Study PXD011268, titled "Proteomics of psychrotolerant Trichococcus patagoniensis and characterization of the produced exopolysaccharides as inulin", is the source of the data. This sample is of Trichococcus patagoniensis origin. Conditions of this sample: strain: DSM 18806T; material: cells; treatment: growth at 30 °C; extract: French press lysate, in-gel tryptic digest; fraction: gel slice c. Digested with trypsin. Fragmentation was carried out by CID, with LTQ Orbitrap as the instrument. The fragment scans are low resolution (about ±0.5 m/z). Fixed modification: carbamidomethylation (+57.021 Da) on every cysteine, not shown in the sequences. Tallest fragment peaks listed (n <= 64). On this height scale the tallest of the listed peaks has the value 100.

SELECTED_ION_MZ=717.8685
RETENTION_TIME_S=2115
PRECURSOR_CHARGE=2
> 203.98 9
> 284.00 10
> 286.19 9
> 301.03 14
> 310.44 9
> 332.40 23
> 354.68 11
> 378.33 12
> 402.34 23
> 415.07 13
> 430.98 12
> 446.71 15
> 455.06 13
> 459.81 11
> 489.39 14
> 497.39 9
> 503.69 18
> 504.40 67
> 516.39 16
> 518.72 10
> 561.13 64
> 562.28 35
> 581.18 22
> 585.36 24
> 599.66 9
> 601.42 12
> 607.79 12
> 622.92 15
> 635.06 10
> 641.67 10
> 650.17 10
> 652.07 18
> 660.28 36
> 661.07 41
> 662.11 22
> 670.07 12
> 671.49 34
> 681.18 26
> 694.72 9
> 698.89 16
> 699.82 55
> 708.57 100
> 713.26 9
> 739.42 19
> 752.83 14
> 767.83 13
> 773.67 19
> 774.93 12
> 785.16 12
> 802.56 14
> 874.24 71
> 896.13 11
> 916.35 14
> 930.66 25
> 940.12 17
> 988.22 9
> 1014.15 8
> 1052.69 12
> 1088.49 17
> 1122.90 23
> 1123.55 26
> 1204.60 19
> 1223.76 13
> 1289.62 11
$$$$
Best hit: QGDFITLVGGN[Deamidated]GAGK
Conf.: 0.95
PTMs: deamidation on N11
Elemental formula: C62H99N17O22
Intensity explained: 30%
Backbone bonds with an ion: 6 of 14
Organism: Trichococcus patagoniensis
Precursor neutral mass: 1433.722 Da
What each peak is:
y2 203.98
b3-NH3 284.00
b3 301.03
b4-NH3 430.98
y6 504.40
y7 or b5 561.13
y8 660.28
precursor-H2O++ 708.57
y10 874.24
b10 988.22